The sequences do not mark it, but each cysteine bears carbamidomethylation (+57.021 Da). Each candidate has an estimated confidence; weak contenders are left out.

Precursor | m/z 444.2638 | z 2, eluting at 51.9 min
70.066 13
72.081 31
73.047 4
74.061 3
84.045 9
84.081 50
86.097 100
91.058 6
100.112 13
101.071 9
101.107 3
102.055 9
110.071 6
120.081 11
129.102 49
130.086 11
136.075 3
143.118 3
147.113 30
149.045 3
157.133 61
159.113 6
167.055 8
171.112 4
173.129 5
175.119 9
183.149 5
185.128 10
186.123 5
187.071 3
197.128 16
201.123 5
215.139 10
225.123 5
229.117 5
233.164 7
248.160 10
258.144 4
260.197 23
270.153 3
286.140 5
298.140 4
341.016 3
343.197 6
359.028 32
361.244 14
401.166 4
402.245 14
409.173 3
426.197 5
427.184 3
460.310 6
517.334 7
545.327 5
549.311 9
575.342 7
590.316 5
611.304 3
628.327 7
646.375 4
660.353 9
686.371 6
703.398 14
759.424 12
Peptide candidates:
1) AIQDVTIK (highly likely)
2) KVDLGDLK (less likely)
Modifications: none
Molecular formula: C39H70N10O13
Monoisotopic mass: 886.5124 Da
Error: +0.7 ppm
Cleavages seen: 6 of 7
Fragment annotation for the leading candidate: 86.097 (immonium L/I), 157.133 (a2), 84.081 (immonium K-NH3), 129.102 (y1-H2O), 72.081 (immonium V), 147.113 (y1), 260.197 (y2), 197.128 (int(TI-H2O)), 703.398 (y6), 361.244 (y3), 130.086 (y1-NH3), 215.139 (int(TI)), 185.128 (b2), 84.045 (immonium Q-NH3), 101.071 (immonium Q), 575.342 (y5), 628.327 (b6), 686.371 (y6-NH3), 343.197 (y6-H2O++), 460.310 (y4), 173.129 (int(VT-CO)), 201.123 (int(VT)), 101.107 (immonium K), 611.304 (b6-NH3), 74.061 (immonium T)

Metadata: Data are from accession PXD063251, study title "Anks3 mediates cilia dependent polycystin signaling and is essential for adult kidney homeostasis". Species: Mus musculus. Sample conditions: strain: Pkd1 flox/flox; Pax8rtTA; TetOCre; material: primary kidney cell culture; extract: anti-Anks3 immunoprecipitate, 75 kDa gel band. Cleavage enzyme: trypsin. Spectrometer: Q Exactive Plus.